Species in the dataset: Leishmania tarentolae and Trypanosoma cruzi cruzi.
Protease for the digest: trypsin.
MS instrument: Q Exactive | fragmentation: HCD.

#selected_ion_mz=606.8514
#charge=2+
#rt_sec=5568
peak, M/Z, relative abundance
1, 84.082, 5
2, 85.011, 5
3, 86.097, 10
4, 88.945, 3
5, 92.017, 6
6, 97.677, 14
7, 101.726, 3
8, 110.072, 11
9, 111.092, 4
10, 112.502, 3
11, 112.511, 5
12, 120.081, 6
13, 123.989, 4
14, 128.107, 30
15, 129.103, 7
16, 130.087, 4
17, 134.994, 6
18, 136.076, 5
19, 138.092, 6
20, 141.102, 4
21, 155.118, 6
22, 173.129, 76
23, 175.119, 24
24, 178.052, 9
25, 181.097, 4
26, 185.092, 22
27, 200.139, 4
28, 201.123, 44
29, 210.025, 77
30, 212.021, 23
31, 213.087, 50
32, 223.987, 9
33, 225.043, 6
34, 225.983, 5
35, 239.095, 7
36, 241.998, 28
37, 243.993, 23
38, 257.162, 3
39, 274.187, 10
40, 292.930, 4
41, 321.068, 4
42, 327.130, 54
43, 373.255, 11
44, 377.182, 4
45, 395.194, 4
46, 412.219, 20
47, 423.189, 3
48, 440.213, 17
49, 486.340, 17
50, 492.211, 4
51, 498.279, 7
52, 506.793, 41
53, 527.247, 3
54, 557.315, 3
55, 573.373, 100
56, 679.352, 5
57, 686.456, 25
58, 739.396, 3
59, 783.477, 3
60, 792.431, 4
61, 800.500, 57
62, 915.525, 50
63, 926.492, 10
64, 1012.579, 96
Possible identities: {"VTPDNISLVVR": "99%"}
PTMs: none
Calculated monoisotopic mass: 1211.6874 Da
Mass error: +0.7 ppm
Share of listed intensity explained: 65%
Source protein: Uncharacterized protein (LtaPh_1612200, A0A640KCQ4)
Protein's organism: Leishmania tarentolae
Precursor neutral mass: 1211.688 Da
Labelled peaks: 86.097 (imm(L/I)), 173.129 (a2), 175.119 (y1), 185.092 (int(PD-CO)), 201.123 (b2), 213.087 (int(PD)), 257.162 (y2-NH3), 274.187 (y2), 327.130 (int(PDN)), 373.255 (y3), 395.194 (b4-H2O), 440.213 (int(PDNI)), 486.340 (y4), 498.279 (y9-NH3++), 506.793 (y9++), 527.247 (b5), 557.315 (y10++), 573.373 (y5), 686.456 (y6), 783.477 (y7-NH3), 800.500 (y7), 915.525 (y8), 1012.579 (y9)